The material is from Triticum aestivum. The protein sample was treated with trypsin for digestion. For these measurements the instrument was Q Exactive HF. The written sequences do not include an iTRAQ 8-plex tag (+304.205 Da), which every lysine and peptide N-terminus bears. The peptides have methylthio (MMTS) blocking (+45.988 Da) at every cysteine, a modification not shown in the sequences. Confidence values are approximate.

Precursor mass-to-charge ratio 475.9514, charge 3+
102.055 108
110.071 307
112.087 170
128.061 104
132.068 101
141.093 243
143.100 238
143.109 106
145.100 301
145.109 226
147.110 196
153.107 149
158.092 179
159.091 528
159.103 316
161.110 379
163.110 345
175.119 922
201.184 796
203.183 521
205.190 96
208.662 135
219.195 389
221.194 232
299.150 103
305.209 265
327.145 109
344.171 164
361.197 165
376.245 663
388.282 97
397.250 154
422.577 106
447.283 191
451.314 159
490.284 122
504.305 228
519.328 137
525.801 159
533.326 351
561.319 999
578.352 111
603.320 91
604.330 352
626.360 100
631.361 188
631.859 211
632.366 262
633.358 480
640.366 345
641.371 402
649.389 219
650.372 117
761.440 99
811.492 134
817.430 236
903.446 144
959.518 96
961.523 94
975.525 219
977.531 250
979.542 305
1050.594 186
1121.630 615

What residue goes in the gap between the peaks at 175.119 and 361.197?
gap=186.078; residue=tryptophan (W); residue mass=186.079

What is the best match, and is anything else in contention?
AAGEKWR [99%]

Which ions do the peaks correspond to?
  175.119 y1
  361.197 y2
  397.250 y3++
  979.542 y5
  490.284 y5++
  1050.594 y6
  525.801 y6++
  376.245 b1
  447.283 b2
  504.305 b3
  633.358 b4
  533.326 b5++
  626.360 b6++
  158.092 y1-NH3
  344.171 y2-NH3
  102.055 E immonium
  112.087 R-NH3 immonium
  159.091 W immonium
  305.209 whole tag

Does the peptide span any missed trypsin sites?
Yes, 1: after K5.

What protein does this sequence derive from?
HMG box domain-containing protein (CFC21_088608, A0A9R1IJ92), residues 68 to 74; it is shared, with other genes numbering 10.